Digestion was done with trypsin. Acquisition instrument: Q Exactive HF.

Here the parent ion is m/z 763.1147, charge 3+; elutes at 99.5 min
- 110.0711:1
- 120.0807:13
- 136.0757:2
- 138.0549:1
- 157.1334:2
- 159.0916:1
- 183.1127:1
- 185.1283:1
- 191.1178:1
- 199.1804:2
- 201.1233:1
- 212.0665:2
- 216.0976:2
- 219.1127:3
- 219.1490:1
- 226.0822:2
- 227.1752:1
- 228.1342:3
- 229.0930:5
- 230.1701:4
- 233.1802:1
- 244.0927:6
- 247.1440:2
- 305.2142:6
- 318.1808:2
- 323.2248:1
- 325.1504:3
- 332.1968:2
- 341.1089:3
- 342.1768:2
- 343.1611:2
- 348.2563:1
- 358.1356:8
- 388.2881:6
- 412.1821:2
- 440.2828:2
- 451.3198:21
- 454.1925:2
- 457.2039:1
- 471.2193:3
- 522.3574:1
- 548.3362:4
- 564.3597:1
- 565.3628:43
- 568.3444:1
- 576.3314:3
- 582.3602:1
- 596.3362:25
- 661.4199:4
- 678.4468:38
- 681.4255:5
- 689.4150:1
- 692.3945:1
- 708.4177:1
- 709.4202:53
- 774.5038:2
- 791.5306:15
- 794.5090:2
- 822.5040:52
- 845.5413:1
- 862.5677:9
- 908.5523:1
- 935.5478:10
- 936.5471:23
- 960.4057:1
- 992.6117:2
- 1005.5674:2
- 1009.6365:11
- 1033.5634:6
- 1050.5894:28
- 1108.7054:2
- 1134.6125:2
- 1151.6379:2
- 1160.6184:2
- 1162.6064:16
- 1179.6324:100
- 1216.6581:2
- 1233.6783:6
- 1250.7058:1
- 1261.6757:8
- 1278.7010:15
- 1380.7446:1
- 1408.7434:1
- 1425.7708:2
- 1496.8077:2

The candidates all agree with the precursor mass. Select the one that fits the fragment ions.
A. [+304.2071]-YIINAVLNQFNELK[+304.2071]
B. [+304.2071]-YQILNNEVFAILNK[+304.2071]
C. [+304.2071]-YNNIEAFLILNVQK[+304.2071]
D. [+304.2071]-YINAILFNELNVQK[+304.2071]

B, i.e. [+304.2071]-YQILNNEVFAILNK[+304.2071]. Per candidate, the matched b and y ions number 1 for A, 16 for B, 2 for C and 3 for D.

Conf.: 99%
Explained peaks:
120.0807: immonium F
136.0757: immonium Y
157.1334: AI-CO internal
185.1283: AI internal
191.1178: FA-CO internal
199.1804: IL-CO internal
216.0976: NE-CO internal
219.1127: FA internal
219.1490: VF-CO internal
226.0822: NE-H2O internal
227.1752: IL internal
228.1342: LN internal
229.0930: NN internal
244.0927: NE internal
247.1440: VF internal
305.2142: intact tag
318.1808: VFA internal
325.1504: NEV-H2O internal
332.1968: FAI internal
342.1768: LNN internal
343.1611: NEV internal
358.1356: NNE internal
440.2828: a1
451.3198: y1
457.2039: NNEV internal
471.2193: LNNE internal
548.3362: y2-NH3
565.3628: y2
568.3444: a2
596.3362: b2
661.4199: y3-NH3
678.4468: y3
681.4255: a3
692.3945: b3-NH3
709.4202: b3
774.5038: y4-NH3
791.5306: y4
794.5090: a4
822.5040: b4
845.5413: y5-NH3
862.5677: y5
908.5523: a5
936.5471: b5
992.6117: y6-NH3
1009.6365: y6
1033.5634: b6-NH3
1050.5894: b6
1108.7054: y7
1151.6379: a7
1162.6064: b7-NH3
1179.6324: b7
1250.7058: a8
1261.6757: b8-NH3
1278.7010: b8
1408.7434: b9-NH3
1425.7708: b9
1496.8077: b10